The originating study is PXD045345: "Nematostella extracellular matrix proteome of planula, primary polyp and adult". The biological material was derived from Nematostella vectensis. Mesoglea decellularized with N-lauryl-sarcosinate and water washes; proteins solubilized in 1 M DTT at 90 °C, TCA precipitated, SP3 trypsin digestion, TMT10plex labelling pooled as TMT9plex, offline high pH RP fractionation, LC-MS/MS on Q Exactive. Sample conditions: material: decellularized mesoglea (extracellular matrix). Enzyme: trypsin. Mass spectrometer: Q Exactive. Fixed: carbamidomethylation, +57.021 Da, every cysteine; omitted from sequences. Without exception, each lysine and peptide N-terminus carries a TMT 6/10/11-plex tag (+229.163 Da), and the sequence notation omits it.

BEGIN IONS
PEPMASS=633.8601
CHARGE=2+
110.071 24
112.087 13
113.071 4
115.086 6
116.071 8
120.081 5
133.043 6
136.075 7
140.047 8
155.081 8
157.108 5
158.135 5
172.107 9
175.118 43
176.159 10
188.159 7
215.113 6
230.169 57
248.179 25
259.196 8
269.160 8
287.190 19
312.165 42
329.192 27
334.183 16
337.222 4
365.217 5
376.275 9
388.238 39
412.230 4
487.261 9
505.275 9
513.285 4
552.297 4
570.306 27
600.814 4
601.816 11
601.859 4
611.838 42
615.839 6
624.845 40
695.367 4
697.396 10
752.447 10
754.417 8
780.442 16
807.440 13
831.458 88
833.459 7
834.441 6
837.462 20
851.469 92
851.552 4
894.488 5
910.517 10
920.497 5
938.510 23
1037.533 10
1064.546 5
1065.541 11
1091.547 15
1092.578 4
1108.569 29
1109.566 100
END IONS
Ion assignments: 175.118 [y1+ +R]; 329.192 [y3+ +PG]; 487.261 [y5+ +GT]; 697.396 [y7+ +PL]; 754.417 [y8+ +G]; 851.469 [y9+ +P]; 287.190 [b1+ +G]; 513.285 [b3+ +EP]; 570.306 [b4+ +G]; 780.442 [b6+ +PL]; 837.462 [b7+ +G]; 938.510 [b8+ +T]; 1092.578 [b10+ +PG]; 157.108 [y1-H2O+]; 215.113 [y2-NH3+]; 312.165 [y3-NH3+]; 412.230 [y4-H2O+]; 833.459 [y9-H2O+]; 834.441 [y9-NH3+]; 552.297 [b4-H2O+]; 920.497 [b8-H2O+]; 259.196 [a1+]; 388.238 [a2+]; 752.447 [a6+]; 910.517 [a8+]; 624.845 [parent-H2O++]; 155.081 [int. PG]; 365.217 [int. PGPL]; 112.087 [R-NH3 immonium]; 230.169 [intact tag]
Best hit: GEPGPLGTPGR 90%
Formula: C52[13C]4H92N15[15N]O17 | Share of listed intensity explained: 52% | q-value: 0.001 | Precursor neutral mass: 1265.706 Da | Stretches of unproven order: P5-L6, P9-G10